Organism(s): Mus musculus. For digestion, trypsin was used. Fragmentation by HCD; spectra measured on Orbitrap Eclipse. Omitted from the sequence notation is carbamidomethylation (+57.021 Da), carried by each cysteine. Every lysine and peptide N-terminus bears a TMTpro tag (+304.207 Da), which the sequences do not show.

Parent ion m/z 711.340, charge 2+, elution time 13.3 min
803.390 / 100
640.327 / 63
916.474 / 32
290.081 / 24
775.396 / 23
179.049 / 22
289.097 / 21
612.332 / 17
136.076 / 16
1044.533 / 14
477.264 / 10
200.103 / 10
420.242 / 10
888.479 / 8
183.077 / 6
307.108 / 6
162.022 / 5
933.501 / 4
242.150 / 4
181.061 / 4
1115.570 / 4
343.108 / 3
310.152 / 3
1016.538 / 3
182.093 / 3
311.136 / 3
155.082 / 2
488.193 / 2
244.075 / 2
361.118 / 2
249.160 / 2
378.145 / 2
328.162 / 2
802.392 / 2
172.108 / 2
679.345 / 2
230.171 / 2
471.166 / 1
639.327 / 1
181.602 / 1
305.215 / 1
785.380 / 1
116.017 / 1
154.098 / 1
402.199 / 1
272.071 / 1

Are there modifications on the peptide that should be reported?
No, none.

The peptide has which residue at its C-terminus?
Residue: cysteine (C).

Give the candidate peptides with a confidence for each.
DGYYIQAQC
Estimated probability: 99%

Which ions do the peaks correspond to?
b4 = 803.390, b3 = 640.327, b5 = 916.474, y2-NH3 = 290.081, a4 = 775.396, y1 = 179.049, y2-H2O = 289.097, a3 = 612.332, Y immonium = 136.076, b6 = 1044.533, b2 = 477.264, internal QA = 200.103, b1 = 420.242, a5 = 888.479, y2 = 307.108, internal IQ = 242.150, b7 = 1115.570, a6 = 1016.538, y4-H2O = 488.193, y3-NH3 = 361.118, y3 = 378.145, internal QAQ = 328.162, internal QA-CO = 172.108, cleaved tag = 305.215, b4-H2O = 785.380

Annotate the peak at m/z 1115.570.
m/z 1115.570, ion b7, the first 7 residues (DGYYIQA), charge 1+.

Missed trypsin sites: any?
Zero missed sites.